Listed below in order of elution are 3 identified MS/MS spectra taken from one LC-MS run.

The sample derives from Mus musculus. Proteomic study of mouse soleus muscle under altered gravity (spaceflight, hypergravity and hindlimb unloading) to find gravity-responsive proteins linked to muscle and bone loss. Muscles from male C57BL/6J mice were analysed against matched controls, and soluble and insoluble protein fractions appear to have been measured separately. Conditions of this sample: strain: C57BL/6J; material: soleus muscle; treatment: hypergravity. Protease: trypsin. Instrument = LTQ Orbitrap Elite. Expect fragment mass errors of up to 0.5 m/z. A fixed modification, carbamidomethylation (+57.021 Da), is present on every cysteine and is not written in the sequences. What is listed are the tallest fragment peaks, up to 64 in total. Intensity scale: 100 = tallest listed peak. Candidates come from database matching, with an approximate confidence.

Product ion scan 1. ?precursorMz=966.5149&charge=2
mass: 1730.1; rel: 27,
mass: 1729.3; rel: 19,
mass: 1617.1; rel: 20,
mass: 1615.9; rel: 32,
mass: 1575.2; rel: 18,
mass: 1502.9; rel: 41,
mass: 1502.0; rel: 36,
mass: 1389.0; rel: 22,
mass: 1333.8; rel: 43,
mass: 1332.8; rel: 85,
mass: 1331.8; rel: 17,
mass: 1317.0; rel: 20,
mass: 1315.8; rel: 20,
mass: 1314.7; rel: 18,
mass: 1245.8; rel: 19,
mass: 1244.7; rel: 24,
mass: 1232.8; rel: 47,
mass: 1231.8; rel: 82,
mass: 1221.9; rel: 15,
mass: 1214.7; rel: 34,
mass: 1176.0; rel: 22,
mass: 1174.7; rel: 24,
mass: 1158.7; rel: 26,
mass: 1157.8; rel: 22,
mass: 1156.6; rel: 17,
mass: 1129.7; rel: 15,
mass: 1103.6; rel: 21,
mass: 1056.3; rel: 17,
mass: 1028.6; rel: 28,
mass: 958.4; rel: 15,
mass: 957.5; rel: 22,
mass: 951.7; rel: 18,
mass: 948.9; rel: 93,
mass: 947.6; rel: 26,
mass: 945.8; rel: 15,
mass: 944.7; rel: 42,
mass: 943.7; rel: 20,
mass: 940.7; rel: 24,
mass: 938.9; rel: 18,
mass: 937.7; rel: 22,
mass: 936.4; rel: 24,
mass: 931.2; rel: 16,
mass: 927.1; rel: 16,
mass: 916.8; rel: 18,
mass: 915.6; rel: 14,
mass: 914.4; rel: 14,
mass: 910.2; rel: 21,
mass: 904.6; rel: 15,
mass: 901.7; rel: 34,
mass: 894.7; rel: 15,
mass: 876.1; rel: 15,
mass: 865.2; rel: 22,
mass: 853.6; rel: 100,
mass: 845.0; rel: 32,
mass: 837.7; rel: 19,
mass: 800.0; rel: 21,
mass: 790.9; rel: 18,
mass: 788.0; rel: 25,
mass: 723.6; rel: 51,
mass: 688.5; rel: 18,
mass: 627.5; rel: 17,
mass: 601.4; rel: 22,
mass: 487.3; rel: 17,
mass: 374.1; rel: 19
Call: LIMELTGGGRESSGLNLGK
Probability correct: 99%
Calculated mass: 1931.0146 Da | Precursor neutral mass: 1931.015 Da
Assigned peaks:
mass: 1730.1; rel: 27; assignment: ?,
mass: 1729.3; rel: 19; assignment: ?,
mass: 1617.1; rel: 20; assignment: ?,
mass: 1615.9; rel: 32; assignment: b16,
mass: 1575.2; rel: 18; assignment: ?,
mass: 1502.9; rel: 41; assignment: b15 13C,
mass: 1502.0; rel: 36; assignment: b15,
mass: 1389.0; rel: 22; assignment: ?,
mass: 1333.8; rel: 43; assignment: y14 13C,
mass: 1332.8; rel: 85; assignment: y14,
mass: 1331.8; rel: 17; assignment: b13,
mass: 1317.0; rel: 20; assignment: ?,
mass: 1315.8; rel: 20; assignment: y14-17,
mass: 1314.7; rel: 18; assignment: b13-17 or y14-18,
mass: 1245.8; rel: 19; assignment: b12 13C,
mass: 1244.7; rel: 24; assignment: b12,
mass: 1232.8; rel: 47; assignment: y13 13C,
mass: 1231.8; rel: 82; assignment: y13,
mass: 1221.9; rel: 15; assignment: ?,
mass: 1214.7; rel: 34; assignment: y13-17,
mass: 1176.0; rel: 22; assignment: ?,
mass: 1174.7; rel: 24; assignment: y12,
mass: 1158.7; rel: 26; assignment: ?,
mass: 1157.8; rel: 22; assignment: b11,
mass: 1156.6; rel: 17; assignment: ?,
mass: 1129.7; rel: 15; assignment: a11,
mass: 1103.6; rel: 21; assignment: ?,
mass: 1056.3; rel: 17; assignment: ?,
mass: 1028.6; rel: 28; assignment: b10,
mass: 958.4; rel: 15; assignment: ?,
mass: 957.5; rel: 22; assignment: precursor-18^2,
mass: 951.7; rel: 18; assignment: ?,
mass: 948.9; rel: 93; assignment: ?,
mass: 947.6; rel: 26; assignment: ?,
mass: 945.8; rel: 15; assignment: ?,
mass: 944.7; rel: 42; assignment: ?,
mass: 943.7; rel: 20; assignment: ?,
mass: 940.7; rel: 24; assignment: ?,
mass: 938.9; rel: 18; assignment: ?,
mass: 937.7; rel: 22; assignment: ?,
mass: 936.4; rel: 24; assignment: ?,
mass: 931.2; rel: 16; assignment: ?,
mass: 927.1; rel: 16; assignment: ?,
mass: 916.8; rel: 18; assignment: ?,
mass: 915.6; rel: 14; assignment: ?,
mass: 914.4; rel: 14; assignment: ?,
mass: 910.2; rel: 21; assignment: y18^2,
mass: 904.6; rel: 15; assignment: y9,
mass: 901.7; rel: 34; assignment: ?,
mass: 894.7; rel: 15; assignment: ?,
mass: 876.1; rel: 15; assignment: ?,
mass: 865.2; rel: 22; assignment: b17^2,
mass: 853.6; rel: 100; assignment: y17^2,
mass: 845.0; rel: 32; assignment: ?,
mass: 837.7; rel: 19; assignment: ?,
mass: 800.0; rel: 21; assignment: ?,
mass: 790.9; rel: 18; assignment: ?,
mass: 788.0; rel: 25; assignment: y16^2,
mass: 723.6; rel: 51; assignment: y15^2,
mass: 688.5; rel: 18; assignment: y7,
mass: 627.5; rel: 17; assignment: ?,
mass: 601.4; rel: 22; assignment: y6,
mass: 487.3; rel: 17; assignment: b4,
mass: 374.1; rel: 19; assignment: ?

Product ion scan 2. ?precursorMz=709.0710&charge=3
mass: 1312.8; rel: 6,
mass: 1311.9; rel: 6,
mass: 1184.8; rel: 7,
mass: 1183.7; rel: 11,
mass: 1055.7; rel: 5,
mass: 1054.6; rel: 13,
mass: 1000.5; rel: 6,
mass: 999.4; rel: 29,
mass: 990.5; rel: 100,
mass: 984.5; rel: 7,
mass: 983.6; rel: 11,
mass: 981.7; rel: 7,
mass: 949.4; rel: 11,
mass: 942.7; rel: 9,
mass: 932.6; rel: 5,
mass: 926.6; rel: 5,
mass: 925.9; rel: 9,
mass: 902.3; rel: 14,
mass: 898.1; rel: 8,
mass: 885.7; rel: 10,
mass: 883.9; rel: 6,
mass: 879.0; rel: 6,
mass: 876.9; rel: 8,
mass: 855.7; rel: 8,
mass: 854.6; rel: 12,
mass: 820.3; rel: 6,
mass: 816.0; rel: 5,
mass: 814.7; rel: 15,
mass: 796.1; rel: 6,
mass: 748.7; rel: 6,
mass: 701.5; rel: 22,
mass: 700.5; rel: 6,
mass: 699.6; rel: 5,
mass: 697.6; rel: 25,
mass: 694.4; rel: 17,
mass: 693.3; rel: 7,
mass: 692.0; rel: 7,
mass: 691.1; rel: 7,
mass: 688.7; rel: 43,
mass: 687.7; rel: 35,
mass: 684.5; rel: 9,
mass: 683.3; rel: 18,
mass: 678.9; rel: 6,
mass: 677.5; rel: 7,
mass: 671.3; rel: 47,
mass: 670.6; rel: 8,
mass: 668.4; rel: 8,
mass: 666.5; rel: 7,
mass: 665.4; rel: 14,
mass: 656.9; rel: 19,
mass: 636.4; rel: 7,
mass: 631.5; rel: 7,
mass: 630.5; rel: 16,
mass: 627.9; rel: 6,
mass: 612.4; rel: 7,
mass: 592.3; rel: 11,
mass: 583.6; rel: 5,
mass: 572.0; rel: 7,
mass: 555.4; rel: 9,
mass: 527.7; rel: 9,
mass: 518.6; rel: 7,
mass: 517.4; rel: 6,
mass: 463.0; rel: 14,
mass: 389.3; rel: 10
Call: NASSLLDLLGSENLKAKPVR
Probability correct: 90%
Calculated mass: 2124.1903 Da | Precursor neutral mass: 2124.191 Da
Assigned peaks:
mass: 1312.8; rel: 6; assignment: ?,
mass: 1311.9; rel: 6; assignment: y12,
mass: 1184.8; rel: 7; assignment: ?,
mass: 1183.7; rel: 11; assignment: ?,
mass: 1055.7; rel: 5; assignment: y9 13C,
mass: 1054.6; rel: 13; assignment: y9,
mass: 1000.5; rel: 6; assignment: ?,
mass: 999.4; rel: 29; assignment: ?,
mass: 990.5; rel: 100; assignment: ?,
mass: 984.5; rel: 7; assignment: ?,
mass: 983.6; rel: 11; assignment: ?,
mass: 981.7; rel: 7; assignment: ?,
mass: 949.4; rel: 11; assignment: ?,
mass: 942.7; rel: 9; assignment: ?,
mass: 932.6; rel: 5; assignment: ?,
mass: 926.6; rel: 5; assignment: ?,
mass: 925.9; rel: 9; assignment: y8,
mass: 902.3; rel: 14; assignment: ?,
mass: 898.1; rel: 8; assignment: ?,
mass: 885.7; rel: 10; assignment: ?,
mass: 883.9; rel: 6; assignment: y16^2,
mass: 879.0; rel: 6; assignment: ?,
mass: 876.9; rel: 8; assignment: ?,
mass: 855.7; rel: 8; assignment: ?,
mass: 854.6; rel: 12; assignment: ?,
mass: 820.3; rel: 6; assignment: ?,
mass: 816.0; rel: 5; assignment: ?,
mass: 814.7; rel: 15; assignment: b8,
mass: 796.1; rel: 6; assignment: ?,
mass: 748.7; rel: 6; assignment: ?,
mass: 701.5; rel: 22; assignment: b7,
mass: 700.5; rel: 6; assignment: ?,
mass: 699.6; rel: 5; assignment: ?,
mass: 697.6; rel: 25; assignment: ?,
mass: 694.4; rel: 17; assignment: ?,
mass: 693.3; rel: 7; assignment: ?,
mass: 692.0; rel: 7; assignment: ?,
mass: 691.1; rel: 7; assignment: ?,
mass: 688.7; rel: 43; assignment: ?,
mass: 687.7; rel: 35; assignment: ?,
mass: 684.5; rel: 9; assignment: ?,
mass: 683.3; rel: 18; assignment: ?,
mass: 678.9; rel: 6; assignment: ?,
mass: 677.5; rel: 7; assignment: ?,
mass: 671.3; rel: 47; assignment: y19^3,
mass: 670.6; rel: 8; assignment: ?,
mass: 668.4; rel: 8; assignment: ?,
mass: 666.5; rel: 7; assignment: ?,
mass: 665.4; rel: 14; assignment: ?,
mass: 656.9; rel: 19; assignment: y12^2,
mass: 636.4; rel: 7; assignment: ?,
mass: 631.5; rel: 7; assignment: ?,
mass: 630.5; rel: 16; assignment: ?,
mass: 627.9; rel: 6; assignment: ?,
mass: 612.4; rel: 7; assignment: ?,
mass: 592.3; rel: 11; assignment: ?,
mass: 583.6; rel: 5; assignment: ?,
mass: 572.0; rel: 7; assignment: ?,
mass: 555.4; rel: 9; assignment: ?,
mass: 527.7; rel: 9; assignment: ?,
mass: 518.6; rel: 7; assignment: ?,
mass: 517.4; rel: 6; assignment: ?,
mass: 463.0; rel: 14; assignment: ?,
mass: 389.3; rel: 10; assignment: ?

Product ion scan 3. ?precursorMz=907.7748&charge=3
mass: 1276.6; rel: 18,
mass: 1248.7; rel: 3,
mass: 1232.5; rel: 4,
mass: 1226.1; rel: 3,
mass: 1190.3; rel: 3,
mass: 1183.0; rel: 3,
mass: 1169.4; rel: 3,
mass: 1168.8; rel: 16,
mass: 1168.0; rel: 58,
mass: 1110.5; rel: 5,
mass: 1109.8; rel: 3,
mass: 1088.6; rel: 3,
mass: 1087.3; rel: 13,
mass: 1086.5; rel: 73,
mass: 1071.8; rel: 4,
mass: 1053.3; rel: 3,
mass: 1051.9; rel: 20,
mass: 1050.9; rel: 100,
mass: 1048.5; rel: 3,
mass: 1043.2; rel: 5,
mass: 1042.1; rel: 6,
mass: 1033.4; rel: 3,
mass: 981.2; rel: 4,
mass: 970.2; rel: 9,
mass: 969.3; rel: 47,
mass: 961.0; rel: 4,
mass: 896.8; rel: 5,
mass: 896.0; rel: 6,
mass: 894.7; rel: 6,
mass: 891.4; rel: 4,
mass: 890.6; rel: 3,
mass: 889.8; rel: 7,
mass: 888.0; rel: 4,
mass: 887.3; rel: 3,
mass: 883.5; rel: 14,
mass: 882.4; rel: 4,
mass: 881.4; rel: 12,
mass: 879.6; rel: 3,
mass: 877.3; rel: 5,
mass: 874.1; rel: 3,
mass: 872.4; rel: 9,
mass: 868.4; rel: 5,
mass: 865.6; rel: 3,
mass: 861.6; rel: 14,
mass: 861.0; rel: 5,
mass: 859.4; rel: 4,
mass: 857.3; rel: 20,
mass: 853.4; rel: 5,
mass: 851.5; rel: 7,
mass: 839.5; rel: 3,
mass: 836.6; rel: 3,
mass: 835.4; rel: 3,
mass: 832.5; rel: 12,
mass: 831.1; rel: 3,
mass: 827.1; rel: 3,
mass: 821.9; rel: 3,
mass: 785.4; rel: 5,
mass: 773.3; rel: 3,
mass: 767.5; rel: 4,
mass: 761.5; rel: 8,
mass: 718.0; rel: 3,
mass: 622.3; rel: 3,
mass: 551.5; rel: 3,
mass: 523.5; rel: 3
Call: GIGCYAYDTPDLTLAEQNKTLYSK
Probability correct: 90%
Calculated mass: 2720.3003 Da | Precursor neutral mass: 2720.303 Da
Assigned peaks:
mass: 1276.6; rel: 18; assignment: ?,
mass: 1248.7; rel: 3; assignment: ?,
mass: 1232.5; rel: 4; assignment: ?,
mass: 1226.1; rel: 3; assignment: ?,
mass: 1190.3; rel: 3; assignment: ?,
mass: 1183.0; rel: 3; assignment: ?,
mass: 1169.4; rel: 3; assignment: ?,
mass: 1168.8; rel: 16; assignment: ?,
mass: 1168.0; rel: 58; assignment: y20^2,
mass: 1110.5; rel: 5; assignment: y9,
mass: 1109.8; rel: 3; assignment: ?,
mass: 1088.6; rel: 3; assignment: ?,
mass: 1087.3; rel: 13; assignment: ?,
mass: 1086.5; rel: 73; assignment: y19^2,
mass: 1071.8; rel: 4; assignment: ?,
mass: 1053.3; rel: 3; assignment: ?,
mass: 1051.9; rel: 20; assignment: ?,
mass: 1050.9; rel: 100; assignment: y18^2,
mass: 1048.5; rel: 3; assignment: ?,
mass: 1043.2; rel: 5; assignment: ?,
mass: 1042.1; rel: 6; assignment: ?,
mass: 1033.4; rel: 3; assignment: ?,
mass: 981.2; rel: 4; assignment: ?,
mass: 970.2; rel: 9; assignment: ?,
mass: 969.3; rel: 47; assignment: y17^2,
mass: 961.0; rel: 4; assignment: ?,
mass: 896.8; rel: 5; assignment: ?,
mass: 896.0; rel: 6; assignment: ?,
mass: 894.7; rel: 6; assignment: ?,
mass: 891.4; rel: 4; assignment: ?,
mass: 890.6; rel: 3; assignment: ?,
mass: 889.8; rel: 7; assignment: ?,
mass: 888.0; rel: 4; assignment: ?,
mass: 887.3; rel: 3; assignment: ?,
mass: 883.5; rel: 14; assignment: ?,
mass: 882.4; rel: 4; assignment: ?,
mass: 881.4; rel: 12; assignment: ?,
mass: 879.6; rel: 3; assignment: ?,
mass: 877.3; rel: 5; assignment: ?,
mass: 874.1; rel: 3; assignment: ?,
mass: 872.4; rel: 9; assignment: a8,
mass: 868.4; rel: 5; assignment: ?,
mass: 865.6; rel: 3; assignment: ?,
mass: 861.6; rel: 14; assignment: ?,
mass: 861.0; rel: 5; assignment: y15^2,
mass: 859.4; rel: 4; assignment: ?,
mass: 857.3; rel: 20; assignment: ?,
mass: 853.4; rel: 5; assignment: y7,
mass: 851.5; rel: 7; assignment: ?,
mass: 839.5; rel: 3; assignment: ?,
mass: 836.6; rel: 3; assignment: ?,
mass: 835.4; rel: 3; assignment: ?,
mass: 832.5; rel: 12; assignment: y21^3,
mass: 831.1; rel: 3; assignment: ?,
mass: 827.1; rel: 3; assignment: ?,
mass: 821.9; rel: 3; assignment: ?,
mass: 785.4; rel: 5; assignment: b7,
mass: 773.3; rel: 3; assignment: ?,
mass: 767.5; rel: 4; assignment: ?,
mass: 761.5; rel: 8; assignment: ?,
mass: 718.0; rel: 3; assignment: ?,
mass: 622.3; rel: 3; assignment: b6,
mass: 551.5; rel: 3; assignment: ?,
mass: 523.5; rel: 3; assignment: ?